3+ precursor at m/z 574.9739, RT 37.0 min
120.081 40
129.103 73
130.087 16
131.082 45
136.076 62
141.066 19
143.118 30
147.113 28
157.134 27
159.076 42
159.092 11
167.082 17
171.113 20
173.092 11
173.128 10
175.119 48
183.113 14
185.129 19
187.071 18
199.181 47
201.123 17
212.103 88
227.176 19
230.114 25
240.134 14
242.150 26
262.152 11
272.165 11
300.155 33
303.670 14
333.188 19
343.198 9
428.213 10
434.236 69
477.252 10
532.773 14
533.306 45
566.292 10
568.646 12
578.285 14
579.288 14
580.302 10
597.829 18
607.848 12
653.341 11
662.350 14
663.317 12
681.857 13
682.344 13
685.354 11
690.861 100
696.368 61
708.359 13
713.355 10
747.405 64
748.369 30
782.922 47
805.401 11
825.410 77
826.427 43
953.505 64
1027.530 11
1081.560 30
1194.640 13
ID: ASALGELQKEYVTASR
Assignment confidence: confident
Molecular formula: C74H123N21O26
Theoretical neutral mass: 1721.8948 Da
Precursor error: +2.9 ppm
Explained intensity: 72%
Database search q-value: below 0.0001
Residues whose order the peaks leave open: A1-S2
Annotated peaks: y1 +R = 175.119, y2 +S = 262.152, y3 +A = 333.188, y4 +T = 434.236, y5 +V = 533.306, y6 +Y = 696.368, y7 +E = 825.410, y8 +K = 953.505, y8 2+ = 477.252, y9 +Q = 1081.560, y10 +L = 1194.640, y10 2+ = 597.829, y11 2+ +E = 662.350, y12 2+ +G = 690.861, y13 2+ +L = 747.405, y14 2+ +A = 782.922, b2 +AS = 159.076, b3 +A = 230.114, b4 +L = 343.198, y9-NH3 2+ = 532.773, y11-H2O 2+ = 653.341, y12-H2O 2+ = 681.857, y12-NH3 2+ = 682.344, b2-H2O = 141.066, b3-H2O = 212.103, a2 = 131.082, LG-CO internal = 143.118, AL-CO internal = 157.134, LG internal = 171.113, TA internal = 173.092, VT-CO internal = 173.128, VT-H2O internal = 183.113, AL internal = 185.129, GE internal = 187.071, VT internal = 201.123, LQ internal = 242.150, LGE internal = 300.155, GELQ internal = 428.213, imm(Y) = 136.076

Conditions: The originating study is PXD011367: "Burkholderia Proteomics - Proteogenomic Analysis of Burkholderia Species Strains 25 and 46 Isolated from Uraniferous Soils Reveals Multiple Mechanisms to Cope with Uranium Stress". The sample was taken from Burkholderia sp. H5.7(2011). Experimental condition: strain: SRS-46; genome: SAMN08567954; material: cells; treatment: untreated (no uranium); dose: 0 µM uranium; time: 1 day; medium: 4 M medium with 0.04% yeast extract. Proteins were proteolysed with trypsin. Analysis was carried out on Q Exactive.